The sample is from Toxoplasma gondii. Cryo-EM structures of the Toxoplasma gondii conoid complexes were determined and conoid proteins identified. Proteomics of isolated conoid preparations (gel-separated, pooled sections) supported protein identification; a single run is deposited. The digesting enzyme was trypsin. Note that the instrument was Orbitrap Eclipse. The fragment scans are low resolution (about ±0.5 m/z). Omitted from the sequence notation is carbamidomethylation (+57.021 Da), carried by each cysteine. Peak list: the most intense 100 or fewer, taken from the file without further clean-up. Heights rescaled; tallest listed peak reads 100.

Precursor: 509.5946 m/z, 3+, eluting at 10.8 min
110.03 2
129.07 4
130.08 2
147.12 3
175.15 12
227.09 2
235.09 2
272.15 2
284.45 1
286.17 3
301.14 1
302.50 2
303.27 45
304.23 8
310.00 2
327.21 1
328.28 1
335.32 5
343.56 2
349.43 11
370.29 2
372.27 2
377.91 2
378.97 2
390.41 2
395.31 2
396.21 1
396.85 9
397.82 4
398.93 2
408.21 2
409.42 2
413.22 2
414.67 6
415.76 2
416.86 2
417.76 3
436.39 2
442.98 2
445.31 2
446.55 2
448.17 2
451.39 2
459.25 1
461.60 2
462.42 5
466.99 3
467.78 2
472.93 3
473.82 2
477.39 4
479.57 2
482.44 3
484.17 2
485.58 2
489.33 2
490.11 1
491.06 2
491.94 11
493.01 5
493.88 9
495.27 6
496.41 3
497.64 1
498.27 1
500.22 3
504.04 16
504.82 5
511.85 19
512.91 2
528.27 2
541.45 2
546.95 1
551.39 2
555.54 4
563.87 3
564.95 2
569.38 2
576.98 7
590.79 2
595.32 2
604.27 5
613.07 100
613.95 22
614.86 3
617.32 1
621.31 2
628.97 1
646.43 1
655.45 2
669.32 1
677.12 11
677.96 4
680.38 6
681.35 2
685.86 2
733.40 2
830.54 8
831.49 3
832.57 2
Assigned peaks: 175.15 y1 +R, 303.27 y2 +K, 830.54 y7, 349.43 b6 2+, 462.42 b8 2+ +PE, 555.54 b10 2+ +GE, 613.07 b11 2+ +D, 677.12 b12 2+ +K, 504.04 parent-H2O 3+, 831.49 y7 isotope
Top hit: GRRPTEPEGEDKR
Est. probability: 99%
Molecular formula: C61H103N23O23
Monoisotopic mass: 1525.7597 Da
Intensity explained: 43%
Bonds covered: 5 of 12
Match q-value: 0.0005
Measured neutral mass: 1525.762 Da
Stretches of unproven order: G1-E6, P7-E8, G9-E10